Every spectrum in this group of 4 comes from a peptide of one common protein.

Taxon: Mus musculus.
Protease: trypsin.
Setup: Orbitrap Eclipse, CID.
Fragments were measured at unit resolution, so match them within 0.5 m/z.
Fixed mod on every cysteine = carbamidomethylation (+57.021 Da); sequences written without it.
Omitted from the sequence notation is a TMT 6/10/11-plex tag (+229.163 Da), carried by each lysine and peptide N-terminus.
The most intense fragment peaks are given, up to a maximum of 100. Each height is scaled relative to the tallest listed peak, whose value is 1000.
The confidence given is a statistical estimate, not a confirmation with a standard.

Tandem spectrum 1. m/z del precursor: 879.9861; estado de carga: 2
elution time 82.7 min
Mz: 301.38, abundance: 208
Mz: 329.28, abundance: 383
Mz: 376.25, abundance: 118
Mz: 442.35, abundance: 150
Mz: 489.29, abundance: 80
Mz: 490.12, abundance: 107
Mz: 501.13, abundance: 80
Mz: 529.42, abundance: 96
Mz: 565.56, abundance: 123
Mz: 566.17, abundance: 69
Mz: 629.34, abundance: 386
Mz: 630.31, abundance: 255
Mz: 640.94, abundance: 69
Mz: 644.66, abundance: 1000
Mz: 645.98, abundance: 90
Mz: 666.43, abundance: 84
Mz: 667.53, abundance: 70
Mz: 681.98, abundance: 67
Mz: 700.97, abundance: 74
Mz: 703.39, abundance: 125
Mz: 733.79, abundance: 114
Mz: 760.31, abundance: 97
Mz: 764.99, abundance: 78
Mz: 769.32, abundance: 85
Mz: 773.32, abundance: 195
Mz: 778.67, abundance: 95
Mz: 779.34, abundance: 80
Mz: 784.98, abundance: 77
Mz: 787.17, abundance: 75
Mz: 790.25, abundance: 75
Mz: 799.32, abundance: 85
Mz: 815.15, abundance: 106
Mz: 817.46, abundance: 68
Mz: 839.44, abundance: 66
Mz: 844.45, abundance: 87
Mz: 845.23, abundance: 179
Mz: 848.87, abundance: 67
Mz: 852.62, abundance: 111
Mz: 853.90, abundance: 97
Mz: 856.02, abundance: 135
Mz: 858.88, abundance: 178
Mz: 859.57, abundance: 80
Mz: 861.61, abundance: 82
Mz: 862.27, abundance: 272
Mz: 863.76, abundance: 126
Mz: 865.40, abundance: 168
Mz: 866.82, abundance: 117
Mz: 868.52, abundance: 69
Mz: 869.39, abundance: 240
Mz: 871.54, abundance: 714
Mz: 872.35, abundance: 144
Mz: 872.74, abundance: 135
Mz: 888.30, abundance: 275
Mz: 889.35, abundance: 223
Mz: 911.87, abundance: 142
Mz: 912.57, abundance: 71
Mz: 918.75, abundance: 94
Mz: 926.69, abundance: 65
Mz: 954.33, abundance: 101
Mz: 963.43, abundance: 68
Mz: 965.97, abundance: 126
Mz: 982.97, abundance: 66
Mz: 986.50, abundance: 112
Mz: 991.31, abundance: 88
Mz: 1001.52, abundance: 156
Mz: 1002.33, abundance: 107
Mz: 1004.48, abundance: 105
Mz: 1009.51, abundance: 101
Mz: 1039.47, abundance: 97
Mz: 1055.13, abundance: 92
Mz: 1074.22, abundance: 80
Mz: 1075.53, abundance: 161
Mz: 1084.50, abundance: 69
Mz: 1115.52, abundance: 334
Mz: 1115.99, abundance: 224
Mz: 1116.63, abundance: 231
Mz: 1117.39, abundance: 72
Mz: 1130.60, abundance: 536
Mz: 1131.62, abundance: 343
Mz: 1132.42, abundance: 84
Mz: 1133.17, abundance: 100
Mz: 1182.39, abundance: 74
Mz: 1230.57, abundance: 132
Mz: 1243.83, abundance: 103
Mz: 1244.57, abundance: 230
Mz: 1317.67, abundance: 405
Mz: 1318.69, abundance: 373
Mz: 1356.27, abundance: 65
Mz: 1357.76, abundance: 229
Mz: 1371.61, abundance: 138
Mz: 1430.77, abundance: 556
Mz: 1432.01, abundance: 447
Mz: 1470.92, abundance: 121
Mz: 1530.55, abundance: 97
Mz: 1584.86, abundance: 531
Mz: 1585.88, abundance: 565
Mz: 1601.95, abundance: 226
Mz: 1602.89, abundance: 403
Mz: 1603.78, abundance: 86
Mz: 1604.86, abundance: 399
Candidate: VISDEDLELLLDR
How sure: almost certain, 99%
Assignments: y5 629.34, y7 871.54, y8 986.50, y9 1115.52, y10 1230.57, y11 1317.67, y12 1430.77, b1 329.28, b2 442.35, b3 529.42, b5 773.32, b7 1001.52, b8 1130.60, b9 1243.83, b12 1584.86, a1 301.38, y7 M+1 872.35, b7 M+1 1002.33, b8 M+1 1131.62, y11 M+1 1318.69, b12 M+1 1585.88

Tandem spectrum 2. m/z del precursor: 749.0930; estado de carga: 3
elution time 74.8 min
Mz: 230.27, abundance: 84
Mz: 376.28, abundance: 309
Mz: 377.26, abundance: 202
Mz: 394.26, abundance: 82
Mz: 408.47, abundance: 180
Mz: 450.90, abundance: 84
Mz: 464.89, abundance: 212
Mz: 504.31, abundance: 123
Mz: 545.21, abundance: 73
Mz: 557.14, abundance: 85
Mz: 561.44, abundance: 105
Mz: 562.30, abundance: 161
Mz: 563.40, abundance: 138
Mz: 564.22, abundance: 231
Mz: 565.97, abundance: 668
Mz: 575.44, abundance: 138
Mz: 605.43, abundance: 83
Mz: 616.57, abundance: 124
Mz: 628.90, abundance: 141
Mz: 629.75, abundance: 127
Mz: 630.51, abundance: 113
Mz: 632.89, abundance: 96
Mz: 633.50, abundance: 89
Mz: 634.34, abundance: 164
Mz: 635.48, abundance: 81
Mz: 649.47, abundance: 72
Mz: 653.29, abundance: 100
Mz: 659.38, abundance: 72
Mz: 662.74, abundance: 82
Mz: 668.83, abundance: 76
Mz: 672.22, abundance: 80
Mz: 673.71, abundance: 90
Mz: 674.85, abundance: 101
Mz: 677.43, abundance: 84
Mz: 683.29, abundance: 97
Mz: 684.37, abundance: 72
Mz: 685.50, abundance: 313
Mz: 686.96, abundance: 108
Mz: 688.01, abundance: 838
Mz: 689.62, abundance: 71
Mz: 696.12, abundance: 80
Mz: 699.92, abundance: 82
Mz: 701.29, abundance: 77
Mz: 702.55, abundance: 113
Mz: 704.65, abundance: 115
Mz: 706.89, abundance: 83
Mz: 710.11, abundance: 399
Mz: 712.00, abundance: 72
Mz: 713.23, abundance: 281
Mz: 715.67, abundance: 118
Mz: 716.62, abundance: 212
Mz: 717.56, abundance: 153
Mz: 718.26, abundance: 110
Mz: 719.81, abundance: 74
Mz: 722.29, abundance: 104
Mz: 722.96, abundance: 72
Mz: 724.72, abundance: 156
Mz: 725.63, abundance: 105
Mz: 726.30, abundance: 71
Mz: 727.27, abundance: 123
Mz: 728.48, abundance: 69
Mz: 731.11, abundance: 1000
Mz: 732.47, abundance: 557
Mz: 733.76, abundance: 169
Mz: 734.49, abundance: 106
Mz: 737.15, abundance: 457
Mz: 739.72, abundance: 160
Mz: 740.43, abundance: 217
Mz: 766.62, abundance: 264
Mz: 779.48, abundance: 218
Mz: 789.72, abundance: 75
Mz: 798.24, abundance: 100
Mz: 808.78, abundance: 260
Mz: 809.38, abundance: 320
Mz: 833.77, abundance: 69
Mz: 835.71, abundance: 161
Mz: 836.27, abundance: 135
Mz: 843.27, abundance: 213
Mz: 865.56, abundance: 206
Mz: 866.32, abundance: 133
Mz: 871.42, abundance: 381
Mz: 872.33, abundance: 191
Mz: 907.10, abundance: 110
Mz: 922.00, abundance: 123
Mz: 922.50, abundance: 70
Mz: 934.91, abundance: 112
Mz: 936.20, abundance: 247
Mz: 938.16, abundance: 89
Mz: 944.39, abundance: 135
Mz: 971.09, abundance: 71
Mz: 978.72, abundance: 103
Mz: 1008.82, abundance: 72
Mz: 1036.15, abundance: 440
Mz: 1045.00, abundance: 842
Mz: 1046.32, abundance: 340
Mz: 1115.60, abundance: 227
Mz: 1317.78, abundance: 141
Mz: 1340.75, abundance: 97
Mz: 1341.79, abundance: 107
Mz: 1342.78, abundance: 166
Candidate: EKVISDEDLELLLDR
How sure: almost certain, 99%
Assignments: y7 871.42, y9 1115.60, y11 1317.78, y11²⁺ 659.38, y14²⁺ 944.39, b3²⁺ 408.47, b4²⁺ 464.89, b6²⁺ 565.97, b8²⁺ 688.01, b10²⁺ 809.38, b11²⁺ 865.56, b12²⁺ 922.00, b13²⁺ 978.72, b14²⁺ 1036.15, y6-H2O 740.43, y7 M+1 872.33

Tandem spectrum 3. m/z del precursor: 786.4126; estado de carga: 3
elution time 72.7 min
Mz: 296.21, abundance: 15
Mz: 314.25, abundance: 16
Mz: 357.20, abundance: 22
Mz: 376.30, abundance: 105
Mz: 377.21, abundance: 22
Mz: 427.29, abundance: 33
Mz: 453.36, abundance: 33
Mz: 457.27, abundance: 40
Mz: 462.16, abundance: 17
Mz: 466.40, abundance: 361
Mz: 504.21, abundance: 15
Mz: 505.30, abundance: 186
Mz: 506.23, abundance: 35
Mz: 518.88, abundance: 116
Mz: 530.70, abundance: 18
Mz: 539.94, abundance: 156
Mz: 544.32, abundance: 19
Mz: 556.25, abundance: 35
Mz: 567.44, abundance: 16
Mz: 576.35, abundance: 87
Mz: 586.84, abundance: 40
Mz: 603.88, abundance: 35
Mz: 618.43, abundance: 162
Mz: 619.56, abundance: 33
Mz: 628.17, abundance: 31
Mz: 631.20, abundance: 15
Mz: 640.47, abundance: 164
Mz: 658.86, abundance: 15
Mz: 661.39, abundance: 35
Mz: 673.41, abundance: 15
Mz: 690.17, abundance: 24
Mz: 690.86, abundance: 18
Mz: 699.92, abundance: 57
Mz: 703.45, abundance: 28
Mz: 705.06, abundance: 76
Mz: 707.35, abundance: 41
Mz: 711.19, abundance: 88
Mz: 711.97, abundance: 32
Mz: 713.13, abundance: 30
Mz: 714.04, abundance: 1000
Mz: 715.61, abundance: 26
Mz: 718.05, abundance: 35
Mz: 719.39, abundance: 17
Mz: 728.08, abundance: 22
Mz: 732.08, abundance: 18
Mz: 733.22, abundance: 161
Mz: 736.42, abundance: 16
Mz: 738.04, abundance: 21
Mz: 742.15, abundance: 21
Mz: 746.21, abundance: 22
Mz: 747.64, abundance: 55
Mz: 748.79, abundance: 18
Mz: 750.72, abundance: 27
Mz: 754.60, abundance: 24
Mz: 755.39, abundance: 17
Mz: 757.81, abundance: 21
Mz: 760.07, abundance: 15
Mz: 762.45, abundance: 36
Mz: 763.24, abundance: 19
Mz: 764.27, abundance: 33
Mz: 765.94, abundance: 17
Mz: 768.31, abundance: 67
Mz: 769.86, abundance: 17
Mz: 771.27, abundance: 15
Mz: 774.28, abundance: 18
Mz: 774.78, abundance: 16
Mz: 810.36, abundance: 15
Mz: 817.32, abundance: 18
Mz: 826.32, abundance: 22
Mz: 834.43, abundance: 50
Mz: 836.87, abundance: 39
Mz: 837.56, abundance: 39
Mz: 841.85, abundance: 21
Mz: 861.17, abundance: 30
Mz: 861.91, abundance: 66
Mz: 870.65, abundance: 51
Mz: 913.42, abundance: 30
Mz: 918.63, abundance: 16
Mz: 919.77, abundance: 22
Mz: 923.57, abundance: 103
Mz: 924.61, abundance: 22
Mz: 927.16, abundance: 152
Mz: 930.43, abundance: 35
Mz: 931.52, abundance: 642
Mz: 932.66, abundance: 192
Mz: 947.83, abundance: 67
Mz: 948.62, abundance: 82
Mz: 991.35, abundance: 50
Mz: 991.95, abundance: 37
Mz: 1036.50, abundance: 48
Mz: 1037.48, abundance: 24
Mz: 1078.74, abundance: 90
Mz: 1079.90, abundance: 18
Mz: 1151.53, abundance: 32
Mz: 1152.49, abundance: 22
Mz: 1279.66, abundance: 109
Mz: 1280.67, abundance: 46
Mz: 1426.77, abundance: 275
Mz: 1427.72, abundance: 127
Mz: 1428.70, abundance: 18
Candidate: SINYSELDQFPSELEK
How sure: almost certain, 99%
Assignments: y1 376.30, y2 505.30, y3 618.43, y5 834.43, y6 931.52, y6²⁺ 466.40, y7 1078.74, y7²⁺ 539.94, y8²⁺ 603.88, y9²⁺ 661.39, y10²⁺ 718.05, b4 707.35, b6 923.57, b7 1036.50, b7²⁺ 518.88, b8 1151.53, b8²⁺ 576.35, b9 1279.66, b9²⁺ 640.47, b10 1426.77, b10²⁺ 714.04, b11²⁺ 762.45, b14²⁺ 927.16, y1 M+1 377.21, y2 M+1 506.23, y3 M+1 619.56, b6 M+1 924.61, y6 M+1 932.66, b7 M+1 1037.48, y7 M+1 1079.90, b8 M+1 1152.49, b9 M+1 1280.67, b10 M+1 1427.72

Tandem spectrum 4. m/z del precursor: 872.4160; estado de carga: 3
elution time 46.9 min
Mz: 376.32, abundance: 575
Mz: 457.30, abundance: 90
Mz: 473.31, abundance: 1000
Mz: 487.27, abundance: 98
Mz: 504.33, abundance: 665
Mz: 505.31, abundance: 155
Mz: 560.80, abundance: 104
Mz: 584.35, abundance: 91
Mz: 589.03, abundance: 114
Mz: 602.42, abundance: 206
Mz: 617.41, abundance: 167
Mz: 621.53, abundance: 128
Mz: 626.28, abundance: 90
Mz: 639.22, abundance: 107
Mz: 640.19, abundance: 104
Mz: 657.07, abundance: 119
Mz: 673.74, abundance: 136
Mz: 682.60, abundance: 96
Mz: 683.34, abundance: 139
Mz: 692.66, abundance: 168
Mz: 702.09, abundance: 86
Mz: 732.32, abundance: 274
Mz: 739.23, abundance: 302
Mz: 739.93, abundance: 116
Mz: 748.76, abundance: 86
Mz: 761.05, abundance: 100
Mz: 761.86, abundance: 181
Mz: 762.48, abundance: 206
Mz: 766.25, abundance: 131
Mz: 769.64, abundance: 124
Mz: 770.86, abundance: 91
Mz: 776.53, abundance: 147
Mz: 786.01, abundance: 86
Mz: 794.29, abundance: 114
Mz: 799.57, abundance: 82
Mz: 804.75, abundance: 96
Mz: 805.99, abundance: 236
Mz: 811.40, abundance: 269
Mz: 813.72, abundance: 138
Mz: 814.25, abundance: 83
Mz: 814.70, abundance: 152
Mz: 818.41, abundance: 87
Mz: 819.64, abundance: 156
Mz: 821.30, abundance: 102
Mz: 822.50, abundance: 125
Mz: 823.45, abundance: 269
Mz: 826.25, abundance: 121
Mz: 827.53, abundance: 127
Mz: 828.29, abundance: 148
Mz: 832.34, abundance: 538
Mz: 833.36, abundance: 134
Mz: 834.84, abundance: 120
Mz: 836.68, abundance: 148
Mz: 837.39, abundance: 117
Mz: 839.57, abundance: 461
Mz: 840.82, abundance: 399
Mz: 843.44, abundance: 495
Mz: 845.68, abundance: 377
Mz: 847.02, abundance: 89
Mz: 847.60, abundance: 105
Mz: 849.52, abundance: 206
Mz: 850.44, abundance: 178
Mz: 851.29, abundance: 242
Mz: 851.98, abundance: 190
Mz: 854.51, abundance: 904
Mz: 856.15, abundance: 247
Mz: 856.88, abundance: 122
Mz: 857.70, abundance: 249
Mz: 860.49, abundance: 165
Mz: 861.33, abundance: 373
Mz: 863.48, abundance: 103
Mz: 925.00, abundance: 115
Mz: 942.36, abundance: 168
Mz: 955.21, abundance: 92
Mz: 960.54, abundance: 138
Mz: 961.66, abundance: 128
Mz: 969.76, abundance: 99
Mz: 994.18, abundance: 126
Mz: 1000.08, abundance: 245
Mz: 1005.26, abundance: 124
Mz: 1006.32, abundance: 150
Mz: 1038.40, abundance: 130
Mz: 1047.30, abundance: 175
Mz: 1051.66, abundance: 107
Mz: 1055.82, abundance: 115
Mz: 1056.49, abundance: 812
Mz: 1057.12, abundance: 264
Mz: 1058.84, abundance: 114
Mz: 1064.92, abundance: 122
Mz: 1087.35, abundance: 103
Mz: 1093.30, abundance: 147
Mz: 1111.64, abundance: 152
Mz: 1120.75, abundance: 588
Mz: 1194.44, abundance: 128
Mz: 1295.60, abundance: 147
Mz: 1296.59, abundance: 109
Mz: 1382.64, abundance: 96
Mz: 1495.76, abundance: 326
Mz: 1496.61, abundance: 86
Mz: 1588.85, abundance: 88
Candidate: DNEDESSSTTSLCVEDIQK
How sure: almost certain, 99%
Assignments: y1 376.32, y2 504.33, y3 617.41, y4 732.32, y5 861.33, y6 960.54, y11²⁺ 761.86, b5 832.34, b7 1006.32, b8 1093.30, b9 1194.44, b10 1295.60, b11 1382.64, b12 1495.76, b13²⁺ 828.29, b15²⁺ 942.36, b16²⁺ 1000.08, b17²⁺ 1056.49, y2-NH3 487.27, b5-H2O 814.25, b12-H2O²⁺ 739.23, b18²⁺ or y7 1120.75, y2 M+1 505.31, b5 M+1 833.36, b10 M+1 1296.59, b12 M+1 1496.61

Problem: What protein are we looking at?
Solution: Lymphocyte-specific helicase (Hells, Q60848).

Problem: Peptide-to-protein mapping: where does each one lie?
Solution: DNEDESSSTTSLCVEDIQK (140-158), SINYSELDQFPSELEK (498-513), EKVISDEDLELLLDR (772-786), VISDEDLELLLDR (774-786).

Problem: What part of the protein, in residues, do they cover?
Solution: The sequence coverage is 50 of 821 residues, equal to 6%.